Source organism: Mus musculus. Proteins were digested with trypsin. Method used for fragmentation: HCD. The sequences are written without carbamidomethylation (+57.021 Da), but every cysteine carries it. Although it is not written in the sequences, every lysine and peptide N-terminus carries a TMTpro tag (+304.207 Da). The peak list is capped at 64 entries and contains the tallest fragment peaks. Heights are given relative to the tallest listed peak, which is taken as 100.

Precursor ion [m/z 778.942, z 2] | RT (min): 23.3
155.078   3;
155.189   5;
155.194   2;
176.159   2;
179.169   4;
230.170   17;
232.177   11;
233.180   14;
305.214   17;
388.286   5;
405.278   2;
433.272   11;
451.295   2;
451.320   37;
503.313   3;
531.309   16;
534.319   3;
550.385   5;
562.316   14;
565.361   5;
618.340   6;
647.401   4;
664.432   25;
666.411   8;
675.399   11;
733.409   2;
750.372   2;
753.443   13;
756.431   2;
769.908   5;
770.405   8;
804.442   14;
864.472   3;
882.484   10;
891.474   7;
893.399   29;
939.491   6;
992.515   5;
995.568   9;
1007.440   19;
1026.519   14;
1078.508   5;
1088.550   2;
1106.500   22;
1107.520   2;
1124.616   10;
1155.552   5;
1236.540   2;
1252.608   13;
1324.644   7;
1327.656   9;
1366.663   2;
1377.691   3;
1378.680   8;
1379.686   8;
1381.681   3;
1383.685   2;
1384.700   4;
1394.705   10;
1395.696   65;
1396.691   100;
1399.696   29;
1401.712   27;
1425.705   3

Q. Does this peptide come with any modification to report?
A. The answer is no.

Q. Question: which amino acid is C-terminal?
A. K = lysine.

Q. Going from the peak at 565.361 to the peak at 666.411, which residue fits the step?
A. The match is threonine (T): gap 101.050, residue mass 101.048.

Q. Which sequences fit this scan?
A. QEIESTNK [99%]

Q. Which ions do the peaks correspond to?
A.
whole tag	305.214
a1	405.278
b1	433.272
y1	451.320
a2	534.319
b2	562.316
y2	565.361
a3	647.401
y3	666.411
b3	675.399
y4	753.443
b4	804.442
y5-H2O	864.472
y5	882.484
b5	891.474
b6	992.515
y6	995.568
b7-H2O	1088.550
y7	1124.616